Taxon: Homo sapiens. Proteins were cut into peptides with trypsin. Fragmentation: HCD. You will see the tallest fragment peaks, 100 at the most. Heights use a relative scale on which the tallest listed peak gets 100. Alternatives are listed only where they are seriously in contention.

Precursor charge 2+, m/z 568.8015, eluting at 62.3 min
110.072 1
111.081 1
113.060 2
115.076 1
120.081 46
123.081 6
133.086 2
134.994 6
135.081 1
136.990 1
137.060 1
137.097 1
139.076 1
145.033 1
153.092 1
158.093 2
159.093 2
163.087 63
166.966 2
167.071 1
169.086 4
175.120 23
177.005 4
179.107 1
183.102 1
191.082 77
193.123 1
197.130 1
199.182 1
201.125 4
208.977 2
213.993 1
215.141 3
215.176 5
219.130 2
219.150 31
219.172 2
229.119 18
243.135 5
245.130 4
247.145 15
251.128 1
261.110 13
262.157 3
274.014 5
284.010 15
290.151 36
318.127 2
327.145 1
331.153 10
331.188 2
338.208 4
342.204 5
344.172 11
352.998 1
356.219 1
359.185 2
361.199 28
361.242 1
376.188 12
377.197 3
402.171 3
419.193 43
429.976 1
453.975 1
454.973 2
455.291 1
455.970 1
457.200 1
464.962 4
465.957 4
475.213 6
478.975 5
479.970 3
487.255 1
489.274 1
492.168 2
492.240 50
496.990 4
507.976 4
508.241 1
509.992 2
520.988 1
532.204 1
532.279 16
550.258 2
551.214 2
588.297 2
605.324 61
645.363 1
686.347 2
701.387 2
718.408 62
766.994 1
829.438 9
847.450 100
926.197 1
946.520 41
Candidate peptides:
  (carb)-FVELLMWR (confident)
Mods: carbamylation on the N-terminus; Molecular formula: C54H81N13O12S; Calculated monoisotopic mass: 1135.5848 Da; Intensity explained: 77%; Backbone bonds with an ion: 7 of 7; Protein: Aldo-keto reductase family 1 member D1 (AKR1D1, P51857); Protein positions: 308-315; Precursor neutral mass: 1135.588 Da; Residues the ladder does not order: none
Annotated peaks:
| m/z | ion |
|---|---|
| 120.081 | immonium F |
| 158.093 | y1-NH3 |
| 159.093 | immonium W |
| 163.087 | a1 |
| 175.120 | y1 |
| 191.082 | b1 |
| 201.125 | internal VE-CO |
| 215.141 | internal EL-CO |
| 229.119 | internal VE |
| 243.135 | internal EL |
| 262.157 | a2 |
| 290.151 | b2 |
| 318.127 | internal MW |
| 338.208 | internal ELL-H2O |
| 342.204 | internal VEL |
| 344.172 | y2-NH3 |
| 356.219 | internal ELL |
| 361.199 | y2 |
| 419.193 | b3 |
| 475.213 | y3-NH3 |
| 492.240 | y3 |
| 532.279 | b4 |
| 588.297 | y4-NH3 |
| 605.324 | y4 |
| 645.363 | b5 |
| 701.387 | y5-NH3 |
| 718.408 | y5 |
| 829.438 | y6-H2O |
| 847.450 | y6 |
| 946.520 | y7 |